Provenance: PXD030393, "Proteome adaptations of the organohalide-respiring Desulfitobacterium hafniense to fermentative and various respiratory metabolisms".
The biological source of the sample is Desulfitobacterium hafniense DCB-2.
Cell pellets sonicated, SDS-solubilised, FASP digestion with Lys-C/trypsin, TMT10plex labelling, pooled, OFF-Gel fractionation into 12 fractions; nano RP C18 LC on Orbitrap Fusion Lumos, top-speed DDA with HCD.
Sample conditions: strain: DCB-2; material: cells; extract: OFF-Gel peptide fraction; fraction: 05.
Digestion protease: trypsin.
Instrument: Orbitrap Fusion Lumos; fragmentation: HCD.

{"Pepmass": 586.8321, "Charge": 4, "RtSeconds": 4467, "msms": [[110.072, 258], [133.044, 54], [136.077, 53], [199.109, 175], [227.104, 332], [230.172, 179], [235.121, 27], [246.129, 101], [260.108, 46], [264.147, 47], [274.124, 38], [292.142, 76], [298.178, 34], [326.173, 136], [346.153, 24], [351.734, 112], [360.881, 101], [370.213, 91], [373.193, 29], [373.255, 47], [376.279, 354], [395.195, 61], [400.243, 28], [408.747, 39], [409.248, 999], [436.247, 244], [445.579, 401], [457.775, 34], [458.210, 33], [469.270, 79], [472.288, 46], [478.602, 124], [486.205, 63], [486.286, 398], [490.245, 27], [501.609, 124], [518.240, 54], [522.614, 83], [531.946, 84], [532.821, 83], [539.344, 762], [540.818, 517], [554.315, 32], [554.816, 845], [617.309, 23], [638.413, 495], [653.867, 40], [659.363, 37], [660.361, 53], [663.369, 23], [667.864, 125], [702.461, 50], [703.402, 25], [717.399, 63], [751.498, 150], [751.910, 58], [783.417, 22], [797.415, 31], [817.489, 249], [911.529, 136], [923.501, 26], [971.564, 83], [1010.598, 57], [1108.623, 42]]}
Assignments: 376.279 y1; 539.344 y2; 638.413 y3; 751.498 y4; 911.529 y5; 1010.598 y6; 702.461 b2; 351.734 b2²⁺; 817.489 b3; 409.248 b3²⁺; 457.775 b4²⁺; 971.564 b5; 486.286 b5²⁺; 1108.623 b6; 554.816 b6²⁺; 370.213 b6³⁺; 667.864 b8²⁺; 445.579 b8³⁺; 717.399 b9²⁺; 478.602 b9³⁺; 797.415 b10²⁺; 531.946 b10³⁺; 400.243 b3-H2O²⁺; 199.109 PE-CO internal; 227.104 PE internal; 235.121 HP internal; 246.129 C(+57.02)I-CO internal; 260.108 VC(+57.02) internal; 274.124 C(+57.02)I internal; 292.142 PGH internal; 326.173 PEV internal; 373.193 VC(+57.02)I internal; 486.205 PEVC(+57.02) internal; 518.240 PGHPE internal; 617.309 PGHPEV internal; 110.072 immonium H; 133.044 immonium C(cam); 136.077 immonium Y; 230.172 whole tag
Candidate: (+229.16)-K(+229.16)DDPGHPEVC(+57.02)IVYK(+229.16), almost certain
Molecular formula: C97[13C]12H173N22[15N]3O29S; Monoisotopic mass: 2343.2865 Da; Explained intensity: 79%; Backbone bonds with an ion: 11 of 13; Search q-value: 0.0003; Protein: Tryptophan--tRNA ligase (Dhaf_3426, B8FPL2); Residues: 230-243; Species: Desulfitobacterium hafniense; Precursor neutral mass: 2343.299 Da; Order not fixed by the main ion series: K1-D2, P7-E8